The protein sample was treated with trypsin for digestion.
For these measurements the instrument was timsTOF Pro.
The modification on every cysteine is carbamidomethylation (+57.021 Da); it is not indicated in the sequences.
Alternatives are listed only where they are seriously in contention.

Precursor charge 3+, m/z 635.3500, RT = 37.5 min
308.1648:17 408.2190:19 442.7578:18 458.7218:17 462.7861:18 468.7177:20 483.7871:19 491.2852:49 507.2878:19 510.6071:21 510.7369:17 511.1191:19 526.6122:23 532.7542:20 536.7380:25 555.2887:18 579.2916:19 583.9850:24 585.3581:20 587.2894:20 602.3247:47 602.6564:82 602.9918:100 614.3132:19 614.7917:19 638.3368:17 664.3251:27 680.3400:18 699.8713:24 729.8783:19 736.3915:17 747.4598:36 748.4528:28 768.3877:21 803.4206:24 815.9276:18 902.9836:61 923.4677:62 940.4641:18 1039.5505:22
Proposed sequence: VGGLT[Dehydrated]PSLSEPHSTLVTVK (prob. 10%) or VGGLTPSLS[Dehydrated]EPHSTLVTVK (prob. 10%) or VGGLTPS[Dehydrated]LSEPHSTLVTVK (prob. 10%) or VGGLTPSLSE[Dehydrated]PHSTLVTVK (prob. 5%) or anything else (prob. 65%)
Localization is not certain.
Neutral mass: 1903.028 Da
Marked peaks, taking the likeliest candidate: 602.9918 is y18+++ 2nd isotope, 602.6564 is y18+++ isotope, 923.4677 is b10+, 902.9836 is y18++, 491.2852 is y9++, 602.3247 is y18+++, 747.4598 is y7+, 664.3251 is b14-H2O++, 729.8783 is b15++, 579.2916 is b12++, 507.2878 is b6+, 442.7578 is y8++